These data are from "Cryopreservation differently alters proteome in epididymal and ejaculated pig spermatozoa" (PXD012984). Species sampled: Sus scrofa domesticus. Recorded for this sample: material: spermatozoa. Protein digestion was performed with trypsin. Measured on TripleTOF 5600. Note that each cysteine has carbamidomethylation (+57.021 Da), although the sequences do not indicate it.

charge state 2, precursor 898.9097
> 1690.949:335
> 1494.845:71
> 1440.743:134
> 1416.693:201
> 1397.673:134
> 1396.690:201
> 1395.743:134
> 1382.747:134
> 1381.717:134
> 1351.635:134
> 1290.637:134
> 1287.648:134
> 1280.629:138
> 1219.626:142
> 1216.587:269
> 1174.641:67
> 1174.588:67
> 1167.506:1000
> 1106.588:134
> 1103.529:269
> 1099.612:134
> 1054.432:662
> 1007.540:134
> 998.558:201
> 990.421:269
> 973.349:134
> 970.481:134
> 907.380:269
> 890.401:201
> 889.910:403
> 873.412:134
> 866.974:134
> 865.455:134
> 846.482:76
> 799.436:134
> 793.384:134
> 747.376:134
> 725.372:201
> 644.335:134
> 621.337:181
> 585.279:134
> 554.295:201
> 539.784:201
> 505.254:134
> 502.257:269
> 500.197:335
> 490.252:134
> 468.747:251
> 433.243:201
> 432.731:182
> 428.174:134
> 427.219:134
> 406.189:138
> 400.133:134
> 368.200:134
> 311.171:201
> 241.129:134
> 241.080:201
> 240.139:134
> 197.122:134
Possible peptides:
#1 QSTEALIM[Oxidation]CEQDISR	90%
Monoisotopic mass: 1795.8080 Da; Precursor error: -1.8 ppm; Intensity explained: 32%; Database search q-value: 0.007; Source protein: Testis specific 10 (TSGA10, A0A8D1HWX1); Taxon: Sus scrofa; Observed mass: 1795.805 Da; Residues whose order the peaks leave open: Q1-E4, A5-L6, E10-R15
Peak identities: 428.174: b4-H2O+; 500.197: b5-NH3+; 725.372: b7-H2O+; 747.376: y6+; 873.412: b8-NH3+; 889.910: precursor-H2O++; 890.401: precursor-NH3++; 907.380: y7+; 1054.432: y8+; 1167.506: y9+; 1351.635: y11+